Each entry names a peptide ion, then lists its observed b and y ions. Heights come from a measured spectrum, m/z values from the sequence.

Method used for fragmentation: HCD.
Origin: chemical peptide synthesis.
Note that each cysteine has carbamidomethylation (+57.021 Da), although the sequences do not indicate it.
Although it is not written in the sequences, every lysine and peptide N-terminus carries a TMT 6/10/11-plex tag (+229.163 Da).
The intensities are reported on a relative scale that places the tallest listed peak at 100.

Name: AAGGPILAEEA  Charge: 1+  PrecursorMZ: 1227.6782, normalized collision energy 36
301.207; 56 [b1]
372.244; 59 [b2]
429.266; 45 [b3]
486.287; 100 [b4]
583.340; 30 [b5]
696.424; 97 [b6]
809.508; 61 [b7]
880.545; 27 [b8]
1009.588; 13 [b9]

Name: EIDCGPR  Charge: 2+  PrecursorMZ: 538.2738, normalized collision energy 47
175.119; 25 [y1]
272.172; 12 [y2]
329.193; 11 [y3]
359.213; 50 [b1]
472.297; 27 [b2]
489.224; 100 [y4]
587.324; 66 [b3]
604.251; 7 [y5]
717.335; 14 [y6]
747.354; 15 [b4]
804.376; 13 [b5]

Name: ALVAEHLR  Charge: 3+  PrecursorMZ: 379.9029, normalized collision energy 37
175.119; 32 [y1]
213.135; 17 [y3 2+]
288.203; 25 [y2]
301.207; 74 [b1]
313.174; 2 [y5 2+]
414.291; 100 [b2]
425.262; 29 [y3]
513.360; 40 [b3]
554.305; 17 [y4]
584.397; 14 [b4]
625.342; 25 [y5]
713.440; 4 [b5]
724.410; 3 [y6]

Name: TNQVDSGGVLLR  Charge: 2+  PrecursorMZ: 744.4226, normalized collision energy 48
175.119; 100 [y1]
288.203; 13 [y2]
331.218; 29 [b1]
401.287; 7 [y3]
445.261; 30 [b2]
500.355; 3 [y4]
557.377; 3 [y5]
573.319; 47 [b3]
614.398; 6 [y6]
672.388; 11 [b4]
701.430; 52 [y7]
787.415; 25 [b5]
816.457; 7 [y8]
874.447; 5 [b6]
915.526; 2 [y9]
931.468; 12 [b7]
988.490; 28 [b8]
1043.584; 3 [y10]
1087.558; 2 [b9]

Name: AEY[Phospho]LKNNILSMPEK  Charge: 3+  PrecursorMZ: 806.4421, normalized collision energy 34
301.207; 12 [b1]
301.689; 6 [y3 2+]
367.209; 2 [y4 2+]
376.276; 28 [y1]
430.250; 11 [b2]
505.318; 5 [y2]
572.314; 14 [b5 2+]
580.831; 4 [y8 2+]
602.371; 100 [y3]
629.336; 17 [b6 2+]
637.852; 5 [y9 2+]
673.280; 3 [b3]
686.357; 48 [b7 2+]
733.412; 24 [y4]
742.899; 74 [b8 2+]
786.364; 1 [b4]
799.441; 72 [b9 2+]
816.481; 4 [y10 2+]
820.444; 50 [y5]
842.957; 12 [b10 2+]
873.023; 4 [y11 2+]
908.478; 16 [b11 2+]
933.528; 30 [y6]
994.538; 4 [y12 2+]
1021.525; 4 [b13 2+]
1046.612; 6 [y7]
1059.060; 3 [y13 2+]
1160.655; 2 [y8]
1274.698; 2 [y9]

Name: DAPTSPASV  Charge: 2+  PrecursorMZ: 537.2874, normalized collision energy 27
118.086; 6 [y1]
205.118; 42 [y2]
345.197; 2 [b1]
373.208; 41 [y4]
416.234; 4 [b2]
460.240; 5 [y5]
614.335; 17 [b4]
701.367; 100 [b5]
869.457; 38 [b7]
956.489; 4 [b8]

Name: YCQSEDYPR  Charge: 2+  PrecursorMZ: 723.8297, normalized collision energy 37
175.119; 25 [y1]
272.172; 18 [y2]
393.234; 16 [b1]
435.235; 100 [y3]
550.262; 11 [y4]
553.264; 11 [b2]
679.305; 2 [y5]
681.323; 13 [b3]
766.337; 5 [y6]
768.355; 8 [b4]
894.395; 4 [y7]
897.397; 11 [b5]
1012.424; 93 [b6]
1054.426; 14 [y8]
1175.488; 13 [b7]

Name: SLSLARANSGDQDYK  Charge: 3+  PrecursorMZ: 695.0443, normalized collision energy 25
317.202; 4 [b1]
376.276; 7 [y1]
429.274; 5 [b6 2+]
430.286; 3 [b2]
517.318; 3 [b3]
521.814; 2 [b8 2+]
539.339; 45 [y2]
565.330; 2 [b9 2+]
630.402; 2 [b4]
651.354; 100 [b11 2+]
654.366; 5 [y3]
715.383; 3 [b12 2+]
772.897; 79 [b13 2+]
782.425; 40 [y4]
827.423; 4 [y13 2+]
854.429; 3 [b14 2+]
883.965; 5 [y14 2+]
1041.505; 2 [y7]
1226.585; 2 [y9]

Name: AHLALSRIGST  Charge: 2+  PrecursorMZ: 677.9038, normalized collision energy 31
207.098; 6 [y2]
301.207; 94 [b1]
377.203; 5 [y4]
438.266; 64 [b2]
489.806; 52 [b7 2+]
527.804; 30 [y10 2+]
533.304; 9 [y5]
546.348; 17 [b8 2+]
551.350; 43 [b3]
574.859; 13 [b9 2+]
618.375; 53 [b10 2+]
620.336; 26 [y6]
622.387; 44 [b4]
733.420; 30 [y7]
735.471; 24 [b5]
804.457; 89 [y8]
822.503; 8 [b6]
917.541; 66 [y9]
1054.600; 100 [y10]

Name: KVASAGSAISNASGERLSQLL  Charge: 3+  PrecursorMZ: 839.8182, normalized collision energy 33
132.102; 2 [y1]
245.186; 7 [y2]
294.218; 3 [b1 2+]
343.752; 6 [b2 2+]
373.245; 1 [y3]
379.270; 11 [b3 2+]
422.786; 11 [b4 2+]
458.305; 12 [b5 2+]
486.816; 14 [b6 2+]
530.332; 45 [b7 2+]
565.850; 100 [b8 2+]
587.428; 3 [b1]
622.392; 50 [b9 2+]
665.908; 24 [b10 2+]
686.497; 1 [b2]
722.930; 14 [b11 2+]
729.462; 4 [y6]
757.534; 2 [b3]
758.448; 28 [b12 2+]
801.964; 4 [b13 2+]
830.475; 1 [b14 2+]
844.566; 2 [b4]
858.504; 1 [y7]
894.996; 1 [b15 2+]
915.526; 6 [y8]
972.624; 2 [b6]
973.047; 2 [b16 2+]
1002.558; 13 [y9]
1029.589; 1 [b17 2+]
1059.656; 3 [b7]
1073.105; 3 [b18 2+]
1073.595; 9 [y10]
1130.693; 5 [b8]
1137.134; 6 [b19 2+]
1187.638; 8 [y11]
1243.777; 2 [b9]
1274.670; 19 [y12]
1387.754; 3 [y13]
1458.791; 1 [y14]

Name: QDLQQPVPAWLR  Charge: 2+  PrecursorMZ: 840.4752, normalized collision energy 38
175.119; 45 [y1]
288.203; 7 [y2]
358.229; 30 [b1]
473.256; 100 [b2]
545.319; 3 [y4]
586.340; 29 [b3]
642.372; 29 [y5]
714.398; 37 [b4]
741.441; 2 [y6]
838.493; 33 [y7]
842.457; 44 [b5]
939.510; 6 [b6]
966.552; 9 [y8]
1038.578; 14 [b7]
1094.611; 7 [y9]
1206.668; 3 [b9]
1207.695; 20 [y10]
1322.722; 7 [y11]
1505.831; 2 [b11]

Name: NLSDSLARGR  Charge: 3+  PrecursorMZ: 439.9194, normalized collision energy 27
175.119; 3 [y1]
230.143; 1 [y4 2+]
232.140; 2 [y2]
286.685; 1 [y5 2+]
330.201; 100 [y6 2+]
344.213; 4 [b1]
387.714; 1 [y7 2+]
431.230; 2 [y8 2+]
457.297; 5 [b2]
459.279; 1 [y4]
487.773; 2 [y9 2+]
543.809; 1 [b8 2+]
544.329; 2 [b3]
659.356; 29 [b4]
746.388; 3 [b5]